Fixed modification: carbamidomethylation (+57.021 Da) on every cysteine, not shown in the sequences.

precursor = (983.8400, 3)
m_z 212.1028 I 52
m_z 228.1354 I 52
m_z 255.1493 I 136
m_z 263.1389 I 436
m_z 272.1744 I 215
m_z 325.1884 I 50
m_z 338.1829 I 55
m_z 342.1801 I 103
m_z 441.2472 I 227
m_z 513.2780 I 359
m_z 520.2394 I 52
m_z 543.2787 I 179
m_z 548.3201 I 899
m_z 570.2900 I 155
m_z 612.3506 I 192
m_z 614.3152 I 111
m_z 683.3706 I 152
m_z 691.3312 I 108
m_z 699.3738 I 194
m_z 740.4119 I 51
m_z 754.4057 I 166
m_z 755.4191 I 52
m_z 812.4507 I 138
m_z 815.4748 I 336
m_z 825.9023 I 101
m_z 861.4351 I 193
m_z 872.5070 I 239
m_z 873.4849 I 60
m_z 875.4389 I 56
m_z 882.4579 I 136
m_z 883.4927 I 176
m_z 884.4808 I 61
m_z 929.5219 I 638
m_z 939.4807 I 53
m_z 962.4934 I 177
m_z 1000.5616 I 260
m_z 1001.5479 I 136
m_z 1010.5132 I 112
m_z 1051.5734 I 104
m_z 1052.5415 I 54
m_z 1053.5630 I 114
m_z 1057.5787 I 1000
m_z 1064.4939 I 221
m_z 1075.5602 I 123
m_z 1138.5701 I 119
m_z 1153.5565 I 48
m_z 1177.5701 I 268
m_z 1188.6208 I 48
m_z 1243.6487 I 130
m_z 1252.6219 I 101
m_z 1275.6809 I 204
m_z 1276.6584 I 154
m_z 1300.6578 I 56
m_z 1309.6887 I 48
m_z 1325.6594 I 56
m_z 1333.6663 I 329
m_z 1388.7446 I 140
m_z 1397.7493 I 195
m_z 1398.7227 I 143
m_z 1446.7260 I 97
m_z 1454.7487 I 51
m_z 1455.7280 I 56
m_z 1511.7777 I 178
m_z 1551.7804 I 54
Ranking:
* WLPPFVELAQQQGGPGWGAGGPGLPLYR as its M+1 isotope (prob. 80%)
* WLPPFVELAQQQ(deam)GGPGWGAGGPGLPLYR (prob. 10%)
Source protein: BLOC-2 complex member HPS6 (HPS6, Q86YV9) | Location: 579-606 | Precursor neutral mass: 2948.498 Da (M+1 peak)
Fragment ions, taking the likeliest candidate: int. GGP (212.1028); a2 (272.1744); int. GPGL (325.1884); y2 (338.1829); int. PPF (342.1801); int. PPFV (441.2472); y4 (548.3201); int. PPFVE (570.2900); y14²⁺ (699.3738); b6 (740.4119); y7 (815.4748); y8 (872.5070); y9 (929.5219); y10 (1000.5616); b9 (1053.5630); y11 (1057.5787); y12 (1243.6487); y25²⁺ (1276.6584); y13 (1300.6578); b11 (1309.6887); y14 (1397.7493); y15 (1454.7487); y16 (1511.7777); b14 (1551.7804)
Likely interfering peptide: GLSDFLGVISDTFAPSPDK (2+, m/z 983.50): b5 (520.2394); y5 (543.2787); y6 (614.3152); y10 (1064.4939); y11 (1177.5701); y13 (1333.6663)

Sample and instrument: The sample was obtained from Homo sapiens. Proteins were subjected to digestion with trypsin. Fragmentation technique: HCD.